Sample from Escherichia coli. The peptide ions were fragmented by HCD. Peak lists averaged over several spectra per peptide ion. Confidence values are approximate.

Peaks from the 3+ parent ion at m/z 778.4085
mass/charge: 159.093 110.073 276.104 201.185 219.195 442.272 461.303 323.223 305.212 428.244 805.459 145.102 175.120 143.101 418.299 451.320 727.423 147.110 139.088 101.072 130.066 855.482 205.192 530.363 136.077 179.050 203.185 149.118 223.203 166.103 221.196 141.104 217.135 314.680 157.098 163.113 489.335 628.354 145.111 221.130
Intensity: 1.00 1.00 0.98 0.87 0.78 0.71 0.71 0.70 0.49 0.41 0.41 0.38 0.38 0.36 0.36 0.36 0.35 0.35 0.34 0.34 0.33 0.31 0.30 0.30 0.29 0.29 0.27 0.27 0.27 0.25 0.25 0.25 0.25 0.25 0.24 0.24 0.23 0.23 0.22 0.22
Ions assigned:
m/z 159.093: imm(W)
m/z 110.073: imm(H)
m/z 276.104: y2
m/z 442.272: b1
m/z 305.212: intact tag
m/z 428.244: b4^2+
m/z 805.459: y4
m/z 727.423: b3
m/z 101.072: imm(Q)
m/z 855.482: b4
m/z 179.050: y1
m/z 314.680: b2^2+
m/z 628.354: b2
Likeliest peptide: (itraq8)-HWVQWQDPFPK(itraq8)PC(cam)
Assignment confidence: confident, 99%
Modified residues: an iTRAQ 8-plex tag on the N-terminus, an iTRAQ 8-plex tag on K11 and carbamidomethylation on C13
Share of listed intensity explained: 41%
Bonds covered: 7 of 12
Source protein: Aminopeptidase N (pepN, P04825)
Residues: 172-184
Species: Escherichia coli